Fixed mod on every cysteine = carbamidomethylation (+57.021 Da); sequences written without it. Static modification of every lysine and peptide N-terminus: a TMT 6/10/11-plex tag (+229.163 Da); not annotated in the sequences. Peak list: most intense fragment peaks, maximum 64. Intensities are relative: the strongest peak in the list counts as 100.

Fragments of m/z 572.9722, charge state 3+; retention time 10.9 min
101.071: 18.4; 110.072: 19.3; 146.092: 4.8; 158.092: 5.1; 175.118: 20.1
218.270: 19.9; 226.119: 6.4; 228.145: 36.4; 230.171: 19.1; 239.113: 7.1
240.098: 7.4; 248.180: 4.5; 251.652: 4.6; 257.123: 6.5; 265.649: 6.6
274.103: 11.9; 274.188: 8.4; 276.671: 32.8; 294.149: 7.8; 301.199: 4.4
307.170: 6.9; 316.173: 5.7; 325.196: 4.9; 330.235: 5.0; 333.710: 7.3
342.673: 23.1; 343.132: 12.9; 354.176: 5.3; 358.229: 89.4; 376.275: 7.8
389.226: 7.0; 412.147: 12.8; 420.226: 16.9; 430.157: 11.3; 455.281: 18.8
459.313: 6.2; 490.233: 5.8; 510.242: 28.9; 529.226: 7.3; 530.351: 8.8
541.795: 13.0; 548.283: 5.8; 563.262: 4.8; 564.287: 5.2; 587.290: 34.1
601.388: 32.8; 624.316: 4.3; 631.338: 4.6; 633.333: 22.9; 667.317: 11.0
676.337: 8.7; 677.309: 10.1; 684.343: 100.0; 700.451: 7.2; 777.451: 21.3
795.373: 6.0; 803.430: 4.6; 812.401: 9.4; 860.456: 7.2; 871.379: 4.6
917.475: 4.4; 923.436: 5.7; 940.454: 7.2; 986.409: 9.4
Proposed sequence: QPPPQQQPPSGGNR (prob. 99%)
PTMs: only the fixed ones
Elemental formula: C70[13C]4H118N23[15N]O23
Theoretical neutral mass: 1715.8906 Da
Precursor mass error: +2.4 ppm
Share of listed intensity explained: 51%
Precursor neutral mass: 1715.895 Da
Order not fixed by the main ion series: P3-Q5, S10-N13
Fragment matches: 175.118 y1; 490.233 y5; 587.290 y6; 294.149 y6(2+); 684.343 y7; 342.673 y7(2+); 812.401 y8; 940.454 y9; 358.229 b1; 455.281 b2; 777.451 b5; 158.092 y1-NH3; 667.317 y7-NH3; 795.373 y8-NH3; 923.436 y9-NH3; 330.235 a1; 226.119 int PQ; 257.123 int QQ; 354.176 int PQQ; 420.226 int PPPQ; 548.283 int PPPQQ; 676.337 int PPPQQQ; 101.071 imm. Q; 230.171 tag ion

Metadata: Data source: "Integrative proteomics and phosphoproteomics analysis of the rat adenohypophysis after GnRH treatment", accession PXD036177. Taxon: Rattus norvegicus. Recorded for this sample: material: adenohypophysis; multiplexed conditions: negative control and GnRH (gonadorelin) treated. Proteins were proteolysed with trypsin. Mass spectrometer: Q Exactive HF. Fragmentation method: HCD.